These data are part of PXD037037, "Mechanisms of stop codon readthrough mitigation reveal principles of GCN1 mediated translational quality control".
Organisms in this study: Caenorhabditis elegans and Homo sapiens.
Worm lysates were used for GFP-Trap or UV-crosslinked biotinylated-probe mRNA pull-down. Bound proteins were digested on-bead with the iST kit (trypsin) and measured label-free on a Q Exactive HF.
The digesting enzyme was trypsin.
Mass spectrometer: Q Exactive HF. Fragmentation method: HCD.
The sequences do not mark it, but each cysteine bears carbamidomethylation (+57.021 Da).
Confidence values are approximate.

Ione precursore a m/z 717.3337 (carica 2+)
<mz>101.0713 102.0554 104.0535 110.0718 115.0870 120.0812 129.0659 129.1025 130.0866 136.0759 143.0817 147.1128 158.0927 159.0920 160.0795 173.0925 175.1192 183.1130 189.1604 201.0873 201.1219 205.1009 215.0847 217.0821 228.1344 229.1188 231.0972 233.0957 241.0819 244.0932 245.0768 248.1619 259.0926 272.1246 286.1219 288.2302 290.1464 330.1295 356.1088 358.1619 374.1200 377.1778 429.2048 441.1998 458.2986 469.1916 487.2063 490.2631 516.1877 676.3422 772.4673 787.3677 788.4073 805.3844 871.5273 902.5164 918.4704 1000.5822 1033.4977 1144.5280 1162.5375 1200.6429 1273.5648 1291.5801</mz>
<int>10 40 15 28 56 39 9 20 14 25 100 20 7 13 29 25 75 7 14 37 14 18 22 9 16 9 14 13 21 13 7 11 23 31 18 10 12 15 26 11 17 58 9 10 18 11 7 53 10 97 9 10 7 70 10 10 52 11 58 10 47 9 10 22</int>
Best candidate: AAEEDLEWLSDR
Assignment confidence: 0.99
Runners-up: n/a
Calculated mass: 1432.6470 Da; Error: +4.0 ppm; Intensity explained: 70%; Bond coverage: 10 of 11; Source protein: Spectrin beta chain (sma-1, G5EFW3); Protein positions: 3050-3061; Organism: Caenorhabditis elegans; Measured neutral mass: 1432.653 Da
Peak labels:
  143.0817 b2+
  676.3422 y5+
  175.1192 y1+
  805.3844 y6+
  1033.4977 y8+
  377.1778 y3+
  115.0870 a2+
  490.2631 y4+
  918.4704 y7+
  1162.5375 y9+
  102.0554 E immonium
  201.0873 int(AE)
  272.1246 b3+
  356.1088 int(EED-H2O)
  173.0925 int(AE-CO)
  259.0926 int(EE)
  1291.5801 y10+
  241.0819 int(EE-H2O)
  374.1200 int(EED)
  330.1295 int(AEE)
  231.0972 int(EE-CO)
  201.1219 int(LS)
  159.0920 W immonium
  290.1464 y2+
  358.1619 int(EDL)
  1144.5280 b10+
  787.3677 y6-H2O+
  1273.5648 y10-H2O+
  229.1188 int(DL)
  217.0821 int(ED-CO)
  158.0927 y1-NH3+
  487.2063 int(EEDL)
  183.1130 int(LS-H2O)
  245.0768 int(ED)